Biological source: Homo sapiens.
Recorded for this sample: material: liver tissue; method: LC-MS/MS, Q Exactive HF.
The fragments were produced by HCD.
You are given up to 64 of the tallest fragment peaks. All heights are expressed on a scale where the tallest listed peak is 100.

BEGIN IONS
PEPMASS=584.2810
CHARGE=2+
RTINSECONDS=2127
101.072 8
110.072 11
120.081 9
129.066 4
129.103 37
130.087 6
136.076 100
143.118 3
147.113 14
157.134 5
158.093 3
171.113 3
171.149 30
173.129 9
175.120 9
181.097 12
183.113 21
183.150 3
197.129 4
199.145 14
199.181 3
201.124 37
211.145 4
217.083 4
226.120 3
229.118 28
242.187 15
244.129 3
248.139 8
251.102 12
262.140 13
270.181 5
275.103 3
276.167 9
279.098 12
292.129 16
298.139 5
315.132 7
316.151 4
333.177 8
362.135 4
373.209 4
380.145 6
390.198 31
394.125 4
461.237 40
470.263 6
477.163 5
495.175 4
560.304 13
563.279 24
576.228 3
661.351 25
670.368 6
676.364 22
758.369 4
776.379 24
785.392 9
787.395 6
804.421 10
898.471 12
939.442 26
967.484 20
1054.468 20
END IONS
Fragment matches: 147.113: y1 +K | 262.140: y2 +D | 333.177: y3 +A | 390.198: y4 +G | 461.237: y5 +A | 560.304: y6 +V | 661.351: y7 +T | 776.379: y8 +D | 939.442: y9 +Y | 1054.468: y10 +D | 229.118: b2 +LD | 129.103: y1-18 | 130.087: y1-17 | 244.129: y2-18 | 316.151: y3-17 | 758.369: y8-18 | 201.124: a2 | 101.072: int(AG-28) | 129.066: int(AG) | 143.118: int(VA-28) | 171.113: int(VA) | 217.083: int(DT) | 251.102: int(DY-28) | 279.098: int(DY) | 315.132: int(AGAD) | 362.135: int(YDT-18) | 380.145: int(YDT) | 394.125: int(DYD) | 495.175: int(DYDT) | 136.076: imm. Y
Candidate: LDYDTVAGADK
Assignment confidence: high, 99%
PTMs: none | Elemental formula: C50H78N12O20 | Share of listed intensity explained: 61% | Backbone bonds with an ion: 10 of 10 | Species: Homo sapiens | Order not shown by the fragments: none
Apparently also in the isolation window: VVYQIGTETR (2+), giving 175.120: y1 | 199.145: b2 | 276.167: y2 | 563.279: y5 | 676.364: y6 | 804.421: y7 | 967.484: y8